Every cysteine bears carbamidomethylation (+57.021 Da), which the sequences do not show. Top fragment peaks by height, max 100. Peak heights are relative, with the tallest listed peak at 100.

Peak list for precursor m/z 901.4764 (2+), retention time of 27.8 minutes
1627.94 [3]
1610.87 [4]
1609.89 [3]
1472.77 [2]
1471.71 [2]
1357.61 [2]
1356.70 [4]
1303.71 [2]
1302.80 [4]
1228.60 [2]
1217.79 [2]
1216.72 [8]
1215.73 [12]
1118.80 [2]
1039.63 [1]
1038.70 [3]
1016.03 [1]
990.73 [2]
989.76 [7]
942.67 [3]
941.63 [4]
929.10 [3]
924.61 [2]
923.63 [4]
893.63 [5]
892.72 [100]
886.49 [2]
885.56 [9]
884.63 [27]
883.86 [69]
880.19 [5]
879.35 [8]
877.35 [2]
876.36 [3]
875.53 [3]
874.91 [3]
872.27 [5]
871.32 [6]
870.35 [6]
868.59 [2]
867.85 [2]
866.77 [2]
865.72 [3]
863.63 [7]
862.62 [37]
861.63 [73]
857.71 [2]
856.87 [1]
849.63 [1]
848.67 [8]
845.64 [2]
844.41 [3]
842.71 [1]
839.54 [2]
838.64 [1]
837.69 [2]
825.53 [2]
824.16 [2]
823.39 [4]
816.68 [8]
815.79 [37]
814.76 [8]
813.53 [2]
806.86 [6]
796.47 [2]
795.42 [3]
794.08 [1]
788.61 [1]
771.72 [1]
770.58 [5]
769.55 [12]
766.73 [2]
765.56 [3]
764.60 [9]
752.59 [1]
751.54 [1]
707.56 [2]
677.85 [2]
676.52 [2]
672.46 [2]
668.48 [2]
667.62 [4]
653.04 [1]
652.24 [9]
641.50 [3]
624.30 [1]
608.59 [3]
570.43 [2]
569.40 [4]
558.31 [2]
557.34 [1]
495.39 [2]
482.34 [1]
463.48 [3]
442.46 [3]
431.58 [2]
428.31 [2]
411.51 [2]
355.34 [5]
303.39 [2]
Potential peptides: {"ATPTESPEKPPPPAVQR": "almost certain, 99%"}
PTMs: none
Precursor error: +0.7 ppm
Backbone bonds with an ion: 7 of 16
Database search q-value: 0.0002
Source protein: Uncharacterized protein C1orf198 homolog (Q8C3W1)
Residues: 273-289
Protein's organism: Mus musculus
Precursor neutral mass: 1800.938 Da
Annotated peaks: b(6)-H2O 569.40, y(12)++ 652.24, y(6) 667.62, y(6) isotope 668.48, y(7) 764.60, y(7) isotope 765.56, b(8)-H2O 795.42, b(8)-H2O isotope 796.47, y(15)++ 815.79, y(8) 861.63, y(8) isotope 862.62, p-H2O++ 892.72, b(9)-H2O 923.63, b(9) 941.63, b(9) isotope 942.67, y(9) 989.76, y(9) isotope 990.73, b(10) 1038.70, b(10) isotope 1039.63, y(11) or b(12)-NH3 1215.73, y(12) 1302.80, y(12) isotope 1303.71, b(16)-H2O 1609.89, b(16)-NH3 1610.87, b(16) 1627.94

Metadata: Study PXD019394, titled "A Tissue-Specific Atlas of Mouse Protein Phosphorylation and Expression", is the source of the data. Source organism: Mus musculus. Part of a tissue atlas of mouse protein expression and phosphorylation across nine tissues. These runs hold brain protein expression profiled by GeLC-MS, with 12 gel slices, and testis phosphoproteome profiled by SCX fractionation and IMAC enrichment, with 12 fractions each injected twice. The sample: run type: fraction series; material: brain; extract: whole proteome, in-gel tryptic digest; fraction: 9. The protease here was trypsin. Tandem mass spectra were obtained on LTQ Orbitrap by means of CID fragmentation. Fragments were measured at unit resolution, so match them within 0.5 m/z.